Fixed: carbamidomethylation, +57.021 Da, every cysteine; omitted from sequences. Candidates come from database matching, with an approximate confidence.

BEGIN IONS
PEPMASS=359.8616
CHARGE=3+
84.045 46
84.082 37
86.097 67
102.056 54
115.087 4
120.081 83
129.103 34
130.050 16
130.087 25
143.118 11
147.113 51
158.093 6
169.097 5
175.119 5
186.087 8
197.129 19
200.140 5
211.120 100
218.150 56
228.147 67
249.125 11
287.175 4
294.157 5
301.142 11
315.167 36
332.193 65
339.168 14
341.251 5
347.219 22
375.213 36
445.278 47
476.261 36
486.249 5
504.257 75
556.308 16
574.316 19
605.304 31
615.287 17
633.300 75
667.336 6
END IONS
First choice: ARFEELNAK
Estimated confidence: 99%
Chemical formula: C47H76N14O15
Precursor error: +1.4 ppm
Explained intensity: 91%
Backbone bonds with an ion: 7 of 8
What each peak is: 211.120 b2-NH3, 120.081 imm. F, 633.300 b5, 504.257 b4, 86.097 imm. L/I, 228.147 b2, 332.193 y3, 218.150 y2, 102.056 imm. E, 147.113 y1, 445.278 y4, 84.045 imm. E-H2O, 84.082 imm. K-NH3, 375.213 b3, 476.261 a4, 315.167 y3-NH3, 129.103 y1-H2O, 605.304 a5, 130.087 y1-NH3, 347.219 a3, 574.316 y5, 615.287 b5-H2O, 556.308 y5-H2O, 186.087 internal NA, 158.093 internal NA-CO, 200.140 y2-H2O, 486.249 b4-H2O

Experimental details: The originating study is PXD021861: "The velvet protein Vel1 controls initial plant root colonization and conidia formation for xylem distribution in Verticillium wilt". Sample species: Verticillium dahliae JR2. The protein sample was treated with trypsin for digestion. The measurements were made on Q Exactive HF. Fragment m/z values are singly charged equivalents where a charge could be assigned, and as recorded otherwise.